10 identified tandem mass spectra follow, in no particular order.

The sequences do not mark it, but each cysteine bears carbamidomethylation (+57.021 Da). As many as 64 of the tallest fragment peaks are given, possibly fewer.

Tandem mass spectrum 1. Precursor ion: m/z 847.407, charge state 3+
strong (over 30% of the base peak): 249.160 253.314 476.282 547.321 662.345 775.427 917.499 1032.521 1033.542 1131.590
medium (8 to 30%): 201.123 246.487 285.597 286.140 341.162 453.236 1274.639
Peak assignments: 476.282 (y4) | 547.321 (y5) | 662.345 (y6) | 775.427 (y7) | 917.499 (y9) | 1032.521 (y10) | 1131.590 (y11) | 249.160 (a2) | 286.140 (VDA internal)
Peptide candidates: {"YIDMSSTAFYMVVDAAIDAITSR": 0.90}
Molecular formula: C112H174N26O37S2 | Backbone bonds with an ion: 7 of 22 | Protein's organism: Nematostella vectensis

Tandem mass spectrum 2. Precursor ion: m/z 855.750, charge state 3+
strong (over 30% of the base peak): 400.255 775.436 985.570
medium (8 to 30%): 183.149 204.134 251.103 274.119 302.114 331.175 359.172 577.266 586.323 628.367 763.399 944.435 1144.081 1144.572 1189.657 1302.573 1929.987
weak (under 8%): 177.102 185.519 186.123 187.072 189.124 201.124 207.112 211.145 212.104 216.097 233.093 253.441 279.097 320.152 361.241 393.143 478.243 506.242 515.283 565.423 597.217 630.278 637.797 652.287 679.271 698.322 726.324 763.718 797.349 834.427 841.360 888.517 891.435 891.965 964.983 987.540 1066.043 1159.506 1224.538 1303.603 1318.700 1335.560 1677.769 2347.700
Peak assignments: 204.134 (y2) | 400.255 (y4) | 515.283 (y5) | 628.367 (y6) | 775.436 (y7) | 888.517 (y8) | 985.570 (y9) | 1189.657 (y11) | 1318.700 (y12) | 964.983 (y17²⁺) | 1144.081 (y21²⁺) | 279.097 (b2) | 841.360 (b8) | 186.123 (y2-H2O) | 586.323 (y11-H2O²⁺) | 251.103 (a2) | 183.149 (PI-CO internal) | 187.072 (EG internal) | 211.145 (PI internal) | 212.104 (PGG internal) | 359.172 (PGGF internal) | 506.242 (PGGFF internal)
Peptide candidates: {"YDPGGFFGYDKEGFPIFIDPVGK": 0.99}
Molecular formula: C125H169N25O34 | Backbone bonds with an ion: 12 of 22 | Protein's organism: Nematostella vectensis

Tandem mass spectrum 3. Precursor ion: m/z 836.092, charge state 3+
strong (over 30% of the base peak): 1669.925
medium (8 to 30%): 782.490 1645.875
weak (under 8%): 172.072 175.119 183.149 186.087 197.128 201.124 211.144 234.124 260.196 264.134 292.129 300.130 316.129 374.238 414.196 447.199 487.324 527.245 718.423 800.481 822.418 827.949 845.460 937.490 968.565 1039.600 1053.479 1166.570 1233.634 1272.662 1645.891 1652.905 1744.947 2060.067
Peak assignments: 260.196 (y2) | 374.238 (y3) | 487.324 (y4) | 800.481 (y7) | 1645.875 (y14) | 1744.947 (y15) | 937.490 (y16²⁺) | 2060.067 (y17) | 186.087 (b2) | 300.130 (b3) | 447.199 (b4)
Peptide candidates: {"NANFWEVPTEEFNKVVDINIK": 0.99}
Molecular formula: C115H172N28O35 | Backbone bonds with an ion: 10 of 20

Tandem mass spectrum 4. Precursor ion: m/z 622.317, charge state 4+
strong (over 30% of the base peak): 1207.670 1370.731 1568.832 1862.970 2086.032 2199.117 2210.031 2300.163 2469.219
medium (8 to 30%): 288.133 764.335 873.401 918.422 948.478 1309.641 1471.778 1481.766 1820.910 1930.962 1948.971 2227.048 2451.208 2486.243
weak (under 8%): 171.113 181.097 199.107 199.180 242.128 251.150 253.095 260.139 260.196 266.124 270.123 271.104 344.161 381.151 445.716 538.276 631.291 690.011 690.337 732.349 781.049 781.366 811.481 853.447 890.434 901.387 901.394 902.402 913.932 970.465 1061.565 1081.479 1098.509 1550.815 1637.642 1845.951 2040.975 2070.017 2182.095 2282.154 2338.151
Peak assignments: 260.196 (y2) | 1207.670 (y11) | 1370.731 (y12) | 1471.778 (y13) | 1568.832 (y14) | 853.447 (y15²⁺) | 1820.910 (y16) | 1948.971 (y17) | 2086.032 (y18) | 2199.117 (y19) | 2300.163 (y20) | 288.133 (b2) | 538.276 (b4) | 781.366 (b6) | 918.422 (b7) | 2227.048 (b19) | 1550.815 (y14-H2O) | 1930.962 (y17-H2O) | 2182.095 (y19-NH3) | 2282.154 (y20-H2O) | 270.123 (b2-H2O) | 764.335 (b6-NH3) | 901.394 (b7-NH3) | 1098.509 (b9-H2O) | 631.291 (b10-H2O²⁺) | 2210.031 (b19-NH3) | 260.139 (a2) | 2486.243 (p) | 171.113 (PT-CO internal) | 181.097 (PT-H2O internal) | 199.107 (PT internal) | 251.150 (IH internal) | 266.124 (HQ internal) | 381.151 (HQD internal)
Peptide candidates: {"WTIHQDHPTYPGHARPFANIK": 0.99}
Molecular formula: C115H164N34O29 | Backbone bonds with an ion: 11 of 20

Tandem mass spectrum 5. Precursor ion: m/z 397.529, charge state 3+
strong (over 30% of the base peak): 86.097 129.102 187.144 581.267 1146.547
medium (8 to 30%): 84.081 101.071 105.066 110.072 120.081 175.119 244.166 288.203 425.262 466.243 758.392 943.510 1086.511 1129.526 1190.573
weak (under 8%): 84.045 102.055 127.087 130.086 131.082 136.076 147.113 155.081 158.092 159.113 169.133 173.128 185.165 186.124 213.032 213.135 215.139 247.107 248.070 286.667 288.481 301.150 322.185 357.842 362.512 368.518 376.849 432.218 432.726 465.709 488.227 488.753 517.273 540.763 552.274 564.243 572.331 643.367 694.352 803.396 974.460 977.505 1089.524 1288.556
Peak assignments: 175.119 (y1) | 288.203 (y2) | 425.262 (y3) | 213.135 (y3²⁺) | 572.331 (y4) | 286.667 (y4²⁺) | 643.367 (y5) | 322.185 (y5²⁺) | 758.392 (y6) | 943.510 (y8) | 552.274 (y9²⁺) | 368.518 (y9³⁺) | 248.070 (b2) | 158.092 (y1-NH3) | 1086.511 (y9-NH3) | 1190.573 (p) | 301.150 (GKD internal) | 84.081 (Imm-K-NH3) | 86.097 (Imm-L/I) | 110.072 (Imm-H) | 120.081 (Imm-F)
Peptide candidates: {"SCGKDAFHIR": 0.99}
Molecular formula: C50H79N17O15S | Backbone bonds with an ion: 8 of 9 | Protein's organism: Nematostella vectensis

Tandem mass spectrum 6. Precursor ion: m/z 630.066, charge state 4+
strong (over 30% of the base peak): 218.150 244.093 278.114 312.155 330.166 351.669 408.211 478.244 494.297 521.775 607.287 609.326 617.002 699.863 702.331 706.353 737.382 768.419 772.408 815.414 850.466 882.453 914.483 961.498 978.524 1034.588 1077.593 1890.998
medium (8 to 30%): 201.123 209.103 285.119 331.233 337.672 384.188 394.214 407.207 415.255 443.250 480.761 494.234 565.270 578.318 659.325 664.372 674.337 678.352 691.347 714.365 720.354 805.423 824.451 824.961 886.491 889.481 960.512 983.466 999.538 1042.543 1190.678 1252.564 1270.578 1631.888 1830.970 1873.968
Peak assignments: 407.207 (y3) | 478.244 (y4) | 607.287 (y5) | 706.353 (y6) | 805.423 (y7) | 201.123 (b2) | 330.166 (b3) | 443.250 (b4) | 394.214 (y7-H2O²⁺) | 312.155 (b3-H2O) | 415.255 (a4)
Peptide candidates: {"ISEIPEEEKEQIGTEVVEAMTR": 0.90}
Molecular formula: C106H177N27O41S | Backbone bonds with an ion: 8 of 21 | Protein's organism: Nematostella vectensis

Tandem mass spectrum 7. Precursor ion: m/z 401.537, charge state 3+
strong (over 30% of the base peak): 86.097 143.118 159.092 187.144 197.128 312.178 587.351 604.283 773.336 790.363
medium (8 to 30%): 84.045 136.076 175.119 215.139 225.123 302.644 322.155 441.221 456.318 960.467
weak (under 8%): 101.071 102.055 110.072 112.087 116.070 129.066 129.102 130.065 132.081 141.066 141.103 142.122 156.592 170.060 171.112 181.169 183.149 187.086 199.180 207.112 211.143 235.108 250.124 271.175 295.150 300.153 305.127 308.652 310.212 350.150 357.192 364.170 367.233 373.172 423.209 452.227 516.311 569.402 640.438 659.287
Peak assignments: 175.119 (y1) | 312.178 (y2) | 156.592 (y2²⁺) | 441.221 (y3) | 604.283 (y4) | 302.644 (y4²⁺) | 790.363 (y5) | 452.227 (y6²⁺) | 960.467 (y7) | 300.153 (b3) | 295.150 (y2-NH3) | 423.209 (y3-H2O) | 773.336 (y5-NH3) | 225.123 (b2-H2O) | 102.055 (a1) | 215.139 (a2) | 143.118 (LG-CO internal) | 171.112 (LG internal) | 322.155 (WY-CO internal) | 350.150 (WY internal) | 357.192 (GIW internal) | 84.045 (Imm-E-H2O) | 86.097 (Imm-L/I) | 110.072 (Imm-H) | 112.087 (Imm-R-NH3) | 136.076 (Imm-Y) | 159.092 (Imm-W)
Peptide candidates: {"ELGIWYEHR": 0.99}
Molecular formula: C56H79N15O15 | Backbone bonds with an ion: 7 of 8 | Protein's organism: Nematostella vectensis

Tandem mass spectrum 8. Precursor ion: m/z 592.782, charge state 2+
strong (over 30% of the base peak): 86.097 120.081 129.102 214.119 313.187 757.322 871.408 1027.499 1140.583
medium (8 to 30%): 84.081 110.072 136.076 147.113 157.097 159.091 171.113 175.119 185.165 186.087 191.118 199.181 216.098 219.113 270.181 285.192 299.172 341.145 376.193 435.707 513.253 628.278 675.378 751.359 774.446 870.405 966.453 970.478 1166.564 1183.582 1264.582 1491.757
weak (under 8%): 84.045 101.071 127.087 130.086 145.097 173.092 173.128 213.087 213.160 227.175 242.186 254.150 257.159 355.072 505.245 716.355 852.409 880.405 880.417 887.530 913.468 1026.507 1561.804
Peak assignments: 147.113 (y1) | 751.359 (y6) | 966.453 (y8) | 219.113 (b2) | 129.102 (y1-H2O) | 130.086 (y1-NH3) | 242.186 (y2-H2O) | 191.118 (a2) | 84.045 (Imm-Q-NH3) | 84.081 (Imm-K-NH3) | 86.097 (Imm-L/I) | 101.071 (Imm-Q) | 120.081 (Imm-F)
Peptide candidates: {"AFSQFDDNLK": 0.90}
Molecular formula: C53H77N13O18 | Backbone bonds with an ion: 3 of 9 | Protein's organism: Nematostella vectensis

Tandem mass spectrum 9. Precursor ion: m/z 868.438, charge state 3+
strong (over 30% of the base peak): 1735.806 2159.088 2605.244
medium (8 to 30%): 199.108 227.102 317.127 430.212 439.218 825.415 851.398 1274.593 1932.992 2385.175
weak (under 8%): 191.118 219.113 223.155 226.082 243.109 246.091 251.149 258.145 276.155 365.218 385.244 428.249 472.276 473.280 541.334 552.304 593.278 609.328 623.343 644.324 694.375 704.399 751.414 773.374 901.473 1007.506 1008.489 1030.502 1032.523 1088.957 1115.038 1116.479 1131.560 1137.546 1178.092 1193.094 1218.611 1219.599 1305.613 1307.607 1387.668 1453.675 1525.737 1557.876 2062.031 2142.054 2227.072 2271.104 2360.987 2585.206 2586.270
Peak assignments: 1557.876 (y13) | 901.473 (y15²⁺) | 1932.992 (y16) | 2062.031 (y17) | 2159.088 (y18) | 2385.175 (y20) | 1193.094 (y20²⁺) | 219.113 (b2) | 472.276 (y8-H2O²⁺) | 2142.054 (y18-NH3) | 2271.104 (y19-NH3) | 1219.599 (y21-H2O²⁺) | 191.118 (a2)
Peptide candidates: {"FAPEPEMEDIETRPEKETITLK": 0.90}
Molecular formula: C114H183N27O40S | Backbone bonds with an ion: 6 of 21 | Protein's organism: Nematostella vectensis

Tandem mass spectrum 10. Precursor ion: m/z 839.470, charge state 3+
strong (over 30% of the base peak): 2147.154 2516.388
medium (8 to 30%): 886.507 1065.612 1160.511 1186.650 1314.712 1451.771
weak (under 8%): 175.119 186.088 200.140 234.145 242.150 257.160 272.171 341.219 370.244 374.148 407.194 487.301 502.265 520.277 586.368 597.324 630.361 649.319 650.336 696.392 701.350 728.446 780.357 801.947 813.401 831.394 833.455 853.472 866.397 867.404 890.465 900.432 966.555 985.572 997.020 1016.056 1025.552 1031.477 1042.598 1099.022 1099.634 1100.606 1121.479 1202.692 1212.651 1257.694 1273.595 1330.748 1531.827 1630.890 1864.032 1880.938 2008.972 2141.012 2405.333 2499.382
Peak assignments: 175.119 (y1) | 487.301 (y4) | 586.368 (y5) | 728.446 (y7) | 886.507 (y9) | 985.572 (y10) | 1042.598 (y11) | 1099.634 (y12) | 1186.650 (y13) | 1257.694 (y14) | 1314.712 (y15) | 1451.771 (y16) | 1864.032 (y20) | 1025.552 (y22²⁺) | 2147.154 (y23) | 242.150 (b3) | 370.244 (b4) | 853.472 (b9) | 966.555 (b10) | 1065.612 (b11) | 1202.692 (b12) | 630.361 (b13²⁺) | 1330.748 (b14) | 1531.827 (b17) | 1630.890 (b18) | 833.455 (p-H2O³⁺) | 2516.388 (p) | 200.140 (AK internal) | 257.160 (GAK internal) | 341.219 (VQI internal) | 597.324 (PGETVL internal)
Peptide candidates: {"LGAKPGETVLVHGASGGVGTAAVQIAR": 0.99}
Molecular formula: C109H186N34O34 | Backbone bonds with an ion: 18 of 26 | Protein's organism: Nematostella vectensis

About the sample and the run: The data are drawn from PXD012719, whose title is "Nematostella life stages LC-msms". The biological source of the sample is Nematostella vectensis. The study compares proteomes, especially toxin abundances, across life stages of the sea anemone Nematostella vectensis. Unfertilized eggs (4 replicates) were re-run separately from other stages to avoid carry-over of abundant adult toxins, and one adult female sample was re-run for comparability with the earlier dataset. Proteolytic enzyme: trypsin. The experiment used Q Exactive as its mass spectrometer. Processing: isotope clusters collapsed and converted to charge 1; other peaks left as measured.